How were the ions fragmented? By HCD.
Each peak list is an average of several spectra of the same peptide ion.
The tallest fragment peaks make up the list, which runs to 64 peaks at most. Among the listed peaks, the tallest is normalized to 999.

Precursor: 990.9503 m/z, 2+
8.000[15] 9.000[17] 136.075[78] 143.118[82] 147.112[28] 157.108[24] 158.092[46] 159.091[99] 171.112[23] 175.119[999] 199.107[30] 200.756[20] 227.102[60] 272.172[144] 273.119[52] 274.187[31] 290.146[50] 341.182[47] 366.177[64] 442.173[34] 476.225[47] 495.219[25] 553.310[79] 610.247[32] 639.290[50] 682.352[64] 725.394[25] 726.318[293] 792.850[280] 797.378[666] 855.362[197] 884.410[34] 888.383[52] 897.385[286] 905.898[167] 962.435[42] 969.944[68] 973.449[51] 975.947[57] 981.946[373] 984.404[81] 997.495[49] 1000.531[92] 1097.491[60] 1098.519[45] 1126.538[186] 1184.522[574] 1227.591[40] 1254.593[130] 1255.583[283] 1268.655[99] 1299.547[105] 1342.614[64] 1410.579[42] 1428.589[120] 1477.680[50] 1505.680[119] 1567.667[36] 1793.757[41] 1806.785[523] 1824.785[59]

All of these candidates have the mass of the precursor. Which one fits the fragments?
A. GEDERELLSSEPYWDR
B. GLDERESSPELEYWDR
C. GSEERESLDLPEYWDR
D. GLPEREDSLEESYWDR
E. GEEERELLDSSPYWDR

The answer is D. b and y ions matched: 8 for A, 11 for B, 9 for C, 25 for D and 8 for E.

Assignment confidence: 99%
Ions assigned:
175.119  y1
290.146  y2
476.225  y3
639.290  y4
726.318  y5
855.362  y6
984.404  y7
1097.491  y8
1184.522  y9
1299.547  y10
1428.589  y11
792.850  y12++
905.898  y14++
962.435  y15++
171.112  b2
553.310  b5
682.352  b6
797.378  b7
884.410  b8
997.495  b9
1126.538  b10
1255.583  b11
1342.614  b12
1505.680  b13
1806.785  b15
157.108  y1-H2O
158.092  y1-NH3
273.119  y2-NH3
1410.579  y11-H2O
1567.667  y12-NH3
1793.757  y14-NH3
897.385  y14-NH3++
143.118  a2
1227.591  a11
1477.680  a13
981.946  parent-H2O++
199.107  internal-PE-CO
227.102  internal-PE
136.075  immonium Y
159.091  immonium W